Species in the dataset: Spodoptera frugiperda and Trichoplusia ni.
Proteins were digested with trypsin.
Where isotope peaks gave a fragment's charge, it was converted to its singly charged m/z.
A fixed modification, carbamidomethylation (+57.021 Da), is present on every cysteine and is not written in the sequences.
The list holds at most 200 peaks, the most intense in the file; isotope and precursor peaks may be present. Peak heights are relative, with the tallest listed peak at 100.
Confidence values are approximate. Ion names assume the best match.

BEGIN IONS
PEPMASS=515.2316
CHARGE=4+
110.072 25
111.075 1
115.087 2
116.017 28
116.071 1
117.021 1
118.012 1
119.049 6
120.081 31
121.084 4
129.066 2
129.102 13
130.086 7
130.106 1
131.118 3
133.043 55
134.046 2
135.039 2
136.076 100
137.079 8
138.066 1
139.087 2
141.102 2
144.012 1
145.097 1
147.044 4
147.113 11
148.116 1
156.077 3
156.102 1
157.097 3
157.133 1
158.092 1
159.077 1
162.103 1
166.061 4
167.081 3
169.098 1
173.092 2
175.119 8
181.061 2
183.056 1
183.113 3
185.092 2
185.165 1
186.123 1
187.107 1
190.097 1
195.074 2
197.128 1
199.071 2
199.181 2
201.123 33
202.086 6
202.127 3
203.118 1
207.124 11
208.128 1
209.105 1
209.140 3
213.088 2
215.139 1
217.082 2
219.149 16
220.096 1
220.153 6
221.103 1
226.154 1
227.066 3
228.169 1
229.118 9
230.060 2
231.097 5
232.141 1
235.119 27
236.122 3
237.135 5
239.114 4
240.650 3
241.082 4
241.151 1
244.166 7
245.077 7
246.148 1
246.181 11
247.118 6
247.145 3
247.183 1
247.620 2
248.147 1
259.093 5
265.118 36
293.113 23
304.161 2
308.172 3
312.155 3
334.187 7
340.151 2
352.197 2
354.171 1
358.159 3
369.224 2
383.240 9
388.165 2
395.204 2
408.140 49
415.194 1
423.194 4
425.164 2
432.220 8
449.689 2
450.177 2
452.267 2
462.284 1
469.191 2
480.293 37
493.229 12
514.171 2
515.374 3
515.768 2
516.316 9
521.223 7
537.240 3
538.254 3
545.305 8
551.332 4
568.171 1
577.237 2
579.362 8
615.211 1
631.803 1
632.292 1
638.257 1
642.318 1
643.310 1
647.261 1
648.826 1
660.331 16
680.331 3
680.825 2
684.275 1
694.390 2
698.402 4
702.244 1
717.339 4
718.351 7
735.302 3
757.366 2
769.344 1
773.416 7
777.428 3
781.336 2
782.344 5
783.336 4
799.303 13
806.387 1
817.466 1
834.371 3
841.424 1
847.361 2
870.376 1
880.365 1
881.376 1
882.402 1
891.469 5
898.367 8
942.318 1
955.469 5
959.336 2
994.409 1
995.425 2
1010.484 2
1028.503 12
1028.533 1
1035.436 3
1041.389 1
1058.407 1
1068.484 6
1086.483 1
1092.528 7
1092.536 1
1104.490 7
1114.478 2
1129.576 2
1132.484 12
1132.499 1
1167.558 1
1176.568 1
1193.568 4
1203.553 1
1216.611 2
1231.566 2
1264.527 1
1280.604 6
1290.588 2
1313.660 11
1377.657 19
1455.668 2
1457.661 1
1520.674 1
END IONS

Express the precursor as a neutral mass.
The value is 2056.897 Da, the product of (m/z − 1.00728) and 4.

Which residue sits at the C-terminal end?
Lysine, written K.

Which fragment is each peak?
110.07 imm H, 111.08 imm H 13C, 129.10 y1-H2O, 130.09 y1-NH3, 130.11 y1-H2O 13C, 133.04 imm C(cam), 134.05 imm C(cam) 13C, 136.08 imm Y, 137.08 imm Y 13C, 147.11 y1, 148.12 y1 13C, 157.10 internal PS-CO, 167.08 internal PS-H2O, 185.09 internal PS, 197.13 internal VP, 201.12 internal DI-CO, 202.13 internal DI-CO 13C, 207.12 internal PH-CO, 208.13 internal PH-CO 13C, 209.14 internal HV-CO, 217.08 internal ED-CO, 221.10 internal TH-H2O, 227.07 internal ED-H2O, 228.17 y2-H2O, 229.12 internal DI, 235.12 internal PH, 236.12 internal PH 13C, 237.14 internal HV, 239.11 internal TH, 240.65 y4^2+, 241.15 y4^2+ 13C, 245.08 internal ED, 246.18 y2, 247.18 y2 13C, 265.12 a2, 293.11 b2, 312.16 internal DVP, 334.19 internal VPH, 340.15 internal EDI-H2O, 358.16 internal EDI, 383.24 y3, 408.14 b3, 462.28 y4-H2O, 480.29 y4, 493.23 a4, 514.17 internal HNM(+15.99)D, 521.22 b4, 537.24 internal PSTHN, 538.25 y9-NH3^2+, 579.36 y5, 631.80 y11-H2O^2+, 680.33 y12-H2O^2+, 684.28 internal PSTHNM(+15.99), 694.39 y6, 769.34 y13^2+, 777.43 y7-CH4SO, 841.42 y7, 891.47 y8-CH4SO, 955.47 y8, 1028.53 y9-CH4SO, 1092.53 y9, 1129.58 y10-CH4SO, 1193.57 y10, 1216.61 y11-CH4SO, 1280.60 y11, 1313.66 y12-CH4SO, 1377.66 y12, 1520.67 y13-NH3

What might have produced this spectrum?
YEDICPSTHNM(+15.99)DVPHVK [very high]

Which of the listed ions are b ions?
b2, b3 and b4.